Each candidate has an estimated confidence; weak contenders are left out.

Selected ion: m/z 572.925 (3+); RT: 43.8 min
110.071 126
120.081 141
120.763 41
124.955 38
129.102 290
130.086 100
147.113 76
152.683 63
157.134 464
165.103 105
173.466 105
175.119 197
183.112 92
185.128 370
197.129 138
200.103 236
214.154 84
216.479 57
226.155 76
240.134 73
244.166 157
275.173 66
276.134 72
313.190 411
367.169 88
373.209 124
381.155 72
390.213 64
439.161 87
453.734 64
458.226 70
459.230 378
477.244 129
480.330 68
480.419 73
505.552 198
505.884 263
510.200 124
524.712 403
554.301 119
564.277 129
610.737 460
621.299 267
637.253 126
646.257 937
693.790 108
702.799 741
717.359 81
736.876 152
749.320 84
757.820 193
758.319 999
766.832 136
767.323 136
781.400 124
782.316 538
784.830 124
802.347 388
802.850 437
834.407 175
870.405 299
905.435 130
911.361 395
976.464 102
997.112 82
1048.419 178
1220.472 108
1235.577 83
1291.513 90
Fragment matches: 175.119 (y1 +R), 390.213 (y3 +SQ), 477.244 (y4 +S), 564.277 (y5 +S), 621.299 (y6 +G), 782.316 (y7 +C(cm)), 911.361 (y8 +E), 1048.419 (y9 +H), 524.712 (y9^2), 1220.472 (y11 +GD), 610.737 (y11^2), 1291.513 (y12 +A), 646.257 (y12^2), 702.799 (y13^2 +L), 766.832 (y14^2 +Q), 802.347 (y15^2 +A), 185.128 (b2 +LA), 313.190 (b3 +Q), 459.230 (y4-18), 637.253 (y12-18^2), 693.790 (y13-18^2), 757.820 (y14-18^2), 758.319 (y14-17^2), 157.134 (a2), 200.103 (internal-AQ), 381.155 (internal-AGDH), 439.161 (internal-GDHE), 110.071 (H immonium), 802.850 (y15^2 iso1)
First choice: LAQLAGDHEC(cm)GSSSQR (secure)
Modifications: carboxymethylation on C10 | Share of listed intensity explained: 67% | Cleavages seen: 13 of 15 | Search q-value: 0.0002 | Species: Homo sapiens | Observed mass: 1715.753 Da | Residues the ladder does not order: G6-D7, S14-Q15

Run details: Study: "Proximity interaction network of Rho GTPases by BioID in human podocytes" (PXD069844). Species of origin: Homo sapiens. Recorded for this sample: material: immortalized podocytes, streptavidin pulldown; treatment: BioID bait Rac1; genotype: nucleotide-free mutant. enzyme=trypsin. Run on Orbitrap Fusion.